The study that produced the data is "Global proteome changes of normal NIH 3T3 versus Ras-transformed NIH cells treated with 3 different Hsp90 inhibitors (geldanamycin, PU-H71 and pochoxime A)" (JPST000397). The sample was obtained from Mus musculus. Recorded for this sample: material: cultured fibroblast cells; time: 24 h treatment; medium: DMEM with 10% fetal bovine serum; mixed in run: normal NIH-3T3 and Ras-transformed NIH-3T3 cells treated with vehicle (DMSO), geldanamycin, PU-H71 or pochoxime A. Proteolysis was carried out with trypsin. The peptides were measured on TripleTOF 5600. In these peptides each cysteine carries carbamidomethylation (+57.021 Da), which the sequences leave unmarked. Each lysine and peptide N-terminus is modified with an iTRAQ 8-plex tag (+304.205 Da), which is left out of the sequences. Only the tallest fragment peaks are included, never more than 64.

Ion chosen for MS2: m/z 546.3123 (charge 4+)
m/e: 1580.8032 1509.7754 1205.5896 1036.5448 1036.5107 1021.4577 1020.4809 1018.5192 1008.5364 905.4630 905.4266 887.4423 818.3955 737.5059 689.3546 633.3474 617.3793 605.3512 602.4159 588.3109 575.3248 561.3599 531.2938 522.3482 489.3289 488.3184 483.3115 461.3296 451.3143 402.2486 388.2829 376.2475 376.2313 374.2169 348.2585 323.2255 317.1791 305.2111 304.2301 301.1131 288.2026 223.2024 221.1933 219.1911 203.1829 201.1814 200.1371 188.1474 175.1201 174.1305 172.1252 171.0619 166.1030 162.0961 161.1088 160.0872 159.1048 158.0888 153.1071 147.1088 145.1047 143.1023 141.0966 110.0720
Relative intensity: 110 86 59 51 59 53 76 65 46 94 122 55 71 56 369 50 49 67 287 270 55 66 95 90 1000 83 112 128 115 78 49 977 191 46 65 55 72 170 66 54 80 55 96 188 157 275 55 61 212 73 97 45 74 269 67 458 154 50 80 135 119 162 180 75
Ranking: {"ALLAGKDSETGENIR": 0.99}
Monoisotopic mass: 2181.2215 Da
Precursor mass error: -0.6 ppm
Share of listed intensity explained: 47%
Backbone bonds with an ion: 12 of 14
Protein: Stress-70 protein, mitochondrial (Hspa9, P38647)
Protein positions: 620-634
Species: Mus musculus
Observed mass: 2181.220 Da
Order not fixed by the main ion series: G5-D7
Peak labels:
m/z 175.1201: y1
m/z 288.2026: y2
m/z 301.1131: int(GEN)
m/z 305.2111: intact tag
m/z 348.2585: a1
m/z 376.2475: b1
m/z 402.2486: y3
m/z 489.3289: b2
m/z 531.2938: y4
m/z 561.3599: int(AGK)
m/z 588.3109: y5
m/z 602.4159: b3
m/z 605.3512: int(GKD)
m/z 689.3546: y6
m/z 818.3955: y7
m/z 905.4266: y8
m/z 1509.7754: y11
m/z 1580.8032: y12